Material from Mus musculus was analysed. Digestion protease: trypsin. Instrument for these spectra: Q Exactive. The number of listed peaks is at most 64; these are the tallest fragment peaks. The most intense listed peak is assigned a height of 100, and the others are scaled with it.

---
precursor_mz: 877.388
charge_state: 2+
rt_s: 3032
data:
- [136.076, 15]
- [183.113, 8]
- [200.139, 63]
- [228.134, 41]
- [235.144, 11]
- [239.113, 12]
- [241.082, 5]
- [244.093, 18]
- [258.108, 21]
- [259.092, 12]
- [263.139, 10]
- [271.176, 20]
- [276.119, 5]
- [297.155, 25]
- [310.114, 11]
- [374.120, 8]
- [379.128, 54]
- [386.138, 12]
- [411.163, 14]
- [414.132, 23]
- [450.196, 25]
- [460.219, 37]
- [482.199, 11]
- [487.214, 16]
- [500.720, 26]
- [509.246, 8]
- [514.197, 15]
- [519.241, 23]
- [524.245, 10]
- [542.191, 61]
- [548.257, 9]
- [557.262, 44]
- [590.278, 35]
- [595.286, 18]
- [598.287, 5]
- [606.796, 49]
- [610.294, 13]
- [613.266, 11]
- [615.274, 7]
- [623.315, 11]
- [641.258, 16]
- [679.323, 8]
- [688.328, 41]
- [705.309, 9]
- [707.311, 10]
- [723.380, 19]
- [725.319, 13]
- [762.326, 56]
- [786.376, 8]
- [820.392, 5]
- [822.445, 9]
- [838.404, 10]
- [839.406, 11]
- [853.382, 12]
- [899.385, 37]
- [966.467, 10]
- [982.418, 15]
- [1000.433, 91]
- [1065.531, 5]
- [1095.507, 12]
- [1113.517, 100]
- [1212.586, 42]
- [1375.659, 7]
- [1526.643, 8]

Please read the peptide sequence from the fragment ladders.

The uncharged mass of the precursor at m/z 877.388 (2+) is 1752.761 Da.

Here is the y series, read from the C-terminus and starting from water plus a proton (19.018):
y2 276.119: +257.101 = maybe A + W, or C(+57.02) + P, or E + Q; order not shown
y4 519.241: +243.122 = maybe D + K, or R + S; order not shown
y5 590.278: +71.037 = A
y6 705.309: +115.031 = D
y7 762.326: +57.017 = G
y8 899.385: +137.059 = H
y9 1000.433: +101.048 = T
y10 1113.517: +113.084 = L/I
y11 1212.586: +99.069 = V
y12 1375.659: +163.073 = Y
y13 1526.643: +150.984 = C(+47.98)
Beyond the last y ion, up to the whole peptide (MH+): 227.13 = maybe A + R, or L/I + N, or Q + V; order not shown

In the b series, reading runs from the N-terminus and begins at a proton (1.007):
b2 228.134: +227.127 = maybe A + R, or L/I + N, or Q + V; order not shown
b3 379.128: +150.994 = C(+47.98)
b4 542.191: +163.063 = Y
b5 641.258: +99.067 = V

These steps get as far as <gap 227.127>C[+47.9847]YVLTHGDA<gap 243.122><gap 257.101>, leaving the gaps open. L is written for L/I.

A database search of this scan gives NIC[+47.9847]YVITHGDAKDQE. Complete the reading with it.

227.127 = NI (calculated 227.127)
243.122 = KD (calculated 243.122)
257.101 = QE (calculated 257.101)
Calculated mass 1752.762 Da; observed 1752.761 Da.

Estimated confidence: 90%
Peak identities: {"y10": 1113.517, "y9": 1000.433, "a2": 200.139, "b4": 542.191, "y7": 762.326, "b3": 379.128, "y11++": 606.796, "y10++": 557.262, "y11": 1212.586, "y12++": 688.328, "b2": 228.134, "y8": 899.385, "y5": 590.278, "y9++": 500.720, "y8++": 450.196, "y4": 519.241, "C[+47.9847]YV internal": 414.132, "y2-H2O": 258.108, "DQ internal": 244.093, "b5": 641.258, "a4": 514.197, "immonium Y": 136.076, "y9-H2O": 982.418, "THGD internal": 411.163, "TH internal": 239.113, "y10-H2O": 1095.507, "y2-NH3": 259.092, "YV-CO internal": 235.144, "a5": 613.266, "HGD internal": 310.114, "YV internal": 263.139, "y10-H2O++": 548.257, "y6": 705.309, "y13": 1526.643, "y12-H2O++": 679.323, "y3-NH3": 374.120, "y12": 1375.659, "y2": 276.119, "y11-NH3++": 598.287}